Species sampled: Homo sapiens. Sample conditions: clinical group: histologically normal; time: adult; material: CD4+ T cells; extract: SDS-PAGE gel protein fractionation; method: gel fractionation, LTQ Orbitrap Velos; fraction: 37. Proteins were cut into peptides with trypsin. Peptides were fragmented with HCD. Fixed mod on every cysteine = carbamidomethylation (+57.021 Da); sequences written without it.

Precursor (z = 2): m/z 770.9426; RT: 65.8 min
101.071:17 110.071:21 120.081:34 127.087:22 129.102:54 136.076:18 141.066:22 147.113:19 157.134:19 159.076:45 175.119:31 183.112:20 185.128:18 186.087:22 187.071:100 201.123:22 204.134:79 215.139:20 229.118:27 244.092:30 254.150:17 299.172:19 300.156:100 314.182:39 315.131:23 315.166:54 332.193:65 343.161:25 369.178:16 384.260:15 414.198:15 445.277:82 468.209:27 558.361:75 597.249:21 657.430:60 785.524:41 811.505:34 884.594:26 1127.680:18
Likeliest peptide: (+43.01)-GELANEVKVLLQGK 99%
Molecular formula: C67H117N19O22 | Monoisotopic mass: 1539.8621 Da | Error: +5.6 ppm | Intensity explained: 50% | From protein: Myosin-9 (MYH9, P35579) | Taxon: Homo sapiens | Measured neutral mass: 1539.871 Da | Order not shown by the fragments: G1-L3, N5-E6
Explained peaks: 147.113 (y1), 204.134 (y2), 332.193 (y3), 445.277 (y4), 558.361 (y5), 657.430 (y6), 785.524 (y7), 884.594 (y8), 1127.680 (y10), 343.161 (b3), 414.198 (b4), 129.102 (y1-H2O), 314.182 (y3-H2O), 315.166 (a3), 299.172 (int. LAN), 315.131 (int. ANE), 101.071 (imm(Q))